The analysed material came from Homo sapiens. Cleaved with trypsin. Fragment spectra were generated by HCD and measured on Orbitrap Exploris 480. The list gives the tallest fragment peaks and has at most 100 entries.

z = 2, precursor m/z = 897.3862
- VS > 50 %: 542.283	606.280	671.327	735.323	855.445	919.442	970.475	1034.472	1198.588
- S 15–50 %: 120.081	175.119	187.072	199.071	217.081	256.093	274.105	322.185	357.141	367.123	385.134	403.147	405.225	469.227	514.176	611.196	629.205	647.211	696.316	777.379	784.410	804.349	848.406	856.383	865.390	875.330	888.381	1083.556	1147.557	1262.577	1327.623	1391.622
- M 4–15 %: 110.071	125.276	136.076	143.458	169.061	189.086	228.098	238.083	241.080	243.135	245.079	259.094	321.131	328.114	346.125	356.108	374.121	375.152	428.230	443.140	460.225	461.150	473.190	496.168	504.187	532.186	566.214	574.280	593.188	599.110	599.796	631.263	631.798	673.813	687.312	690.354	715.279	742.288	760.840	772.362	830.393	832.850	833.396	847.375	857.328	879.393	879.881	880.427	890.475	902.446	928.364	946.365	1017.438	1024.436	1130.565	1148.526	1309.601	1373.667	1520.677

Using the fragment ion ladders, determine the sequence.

In neutral form, the 2+ precursor at m/z 897.3862 has a mass of 1792.758 Da.

y series, reading in from the C-terminus, initial value water plus a proton (19.018):
y1 175.119: +156.101 = R
y2 322.185: +147.066 = F
y3 469.227: +147.042 = M(+15.99)
y4 606.280: +137.053 = H
y5 735.323: +129.043 = E
y6 848.406: +113.083 = L/I
y7 919.442: +71.036 = A
y8 1034.472: +115.030 = D
y9 1147.557: +113.085 = L/I
y10 1262.577: +115.020 = D
y11 1391.622: +129.045 = E
y12 1520.677: +129.055 = E
Spacing between the final y ion and MH+: 273.09 = unidentified residues

b ladder (N-terminus first), start = proton (1.007):
b 187.072: +186.065 = possibly W, or A + D, or E + G (order not shown)
b 274.105: +87.033 = S
b 403.147: +129.042 = E
b 532.186: +129.039 = E
b 647.211: +115.025 = D
b 875.330: +228.119 = possibly D + L/I, or E + V (order not shown)
b 946.365: +71.035 = A

What the steps support is <gap 186.065>SEEDLDALEHM[Oxidation]FR; they leave the rest open. L is written for L/I.

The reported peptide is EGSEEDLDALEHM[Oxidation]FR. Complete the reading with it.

186.065: EG, 186.064 by calculation
The whole peptide comes to 1792.757 Da, against 1792.758 measured.

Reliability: 0.99
Fragment matches: 110.071 is H immonium | 120.081 is F immonium | 169.061 is b2-H2O | 175.119 is y1 | 187.072 is b2 | 189.086 is int. SE-CO | 199.071 is int. SE-H2O | 217.081 is int. SE | 241.080 is int. EE-H2O | 243.135 is int. LE | 245.079 is int. ED | 256.093 is b3-H2O | 259.094 is int. EE | 274.105 is b3 | 322.185 is y2 | 328.114 is int. SEE-H2O | 346.125 is int. SEE | 356.108 is int. EED-H2O | 374.121 is int. EED | 375.152 is a4 | 385.134 is b4-H2O | 403.147 is b4 | 405.225 is y3-CH4SO | 428.230 is y7-CH4SO++ | 460.225 is y7++ | 461.150 is int. SEED | 469.227 is y3 | 473.190 is int. EDLD | 514.176 is b5-H2O | 532.186 is b5 | 542.283 is y4-CH4SO | 574.280 is y9++ | 599.796 is y10-CH4SO++ | 606.280 is y4 | 629.205 is b6-H2O | 631.798 is y10++ | 647.211 is b6 | 671.327 is y5-CH4SO | 687.312 is y11-H2O++ | 696.316 is y11++ | 735.323 is y5 | 742.288 is b7-H2O | 760.840 is y12++ | 784.410 is y6-CH4SO | 804.349 is y13++ | 830.393 is y6-H2O | 832.850 is y14++ | 848.406 is y6 | 855.445 is y7-CH4SO | 857.328 is b8-H2O | 865.390 is parent-CH4SO++ | 875.330 is b8 | 888.381 is parent-H2O++ | 919.442 is y7 | 928.364 is b9-H2O | 946.365 is b9 | 970.475 is y8-CH4SO | 1017.438 is y8-NH3 | 1034.472 is y8 | 1083.556 is y9-CH4SO | 1147.557 is y9 | 1198.588 is y10-CH4SO | 1262.577 is y10 | 1327.623 is y11-CH4SO | 1391.622 is y11 | 1520.677 is y12